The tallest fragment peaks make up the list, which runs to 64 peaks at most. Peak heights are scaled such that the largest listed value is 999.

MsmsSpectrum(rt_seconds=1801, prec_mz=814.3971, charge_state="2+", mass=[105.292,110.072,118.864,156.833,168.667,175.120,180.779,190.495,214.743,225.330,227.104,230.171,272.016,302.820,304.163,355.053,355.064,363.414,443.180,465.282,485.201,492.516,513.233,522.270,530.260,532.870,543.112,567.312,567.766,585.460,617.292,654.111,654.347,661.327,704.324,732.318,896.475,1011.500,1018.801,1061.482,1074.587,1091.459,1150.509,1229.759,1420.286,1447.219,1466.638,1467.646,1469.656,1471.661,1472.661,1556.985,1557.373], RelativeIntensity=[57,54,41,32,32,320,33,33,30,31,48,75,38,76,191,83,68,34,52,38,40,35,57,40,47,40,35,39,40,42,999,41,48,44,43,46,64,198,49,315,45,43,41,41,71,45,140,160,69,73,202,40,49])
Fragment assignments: 617.292 -> y5 | 175.120 -> y1 | 1061.482 -> y9 | 1011.500 -> b6 | 304.163 -> y2 | 896.475 -> b5 | 513.233 -> y4-NH3 | 443.180 -> internal SPEE | 227.104 -> internal PE | 654.347 -> b3 | 530.260 -> y4 | 732.318 -> y6 | 567.312 -> b2
Candidate sequences:
1) [TMTpro]-FDSLEDSPEER (secure, 99%)
Mods: a TMTpro tag on the N-terminus
Elemental formula: C63[13C]7H107N15[15N]2O27
Monoisotopic mass: 1626.7698 Da
Precursor error: +6.1 ppm
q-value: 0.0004
Taxon: Mus musculus
Order not fixed by the main ion series: F1-D2, L4-E5, P8-E9

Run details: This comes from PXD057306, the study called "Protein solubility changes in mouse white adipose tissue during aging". The sample is from Mus musculus. Conditions of this sample: run type: fraction series; material: white adipose tissue; fraction: basic pH reverse phase fraction 12. The peptides result from digestion with trypsin. Instrument used: Q Exactive HF. Fragmentation used: HCD.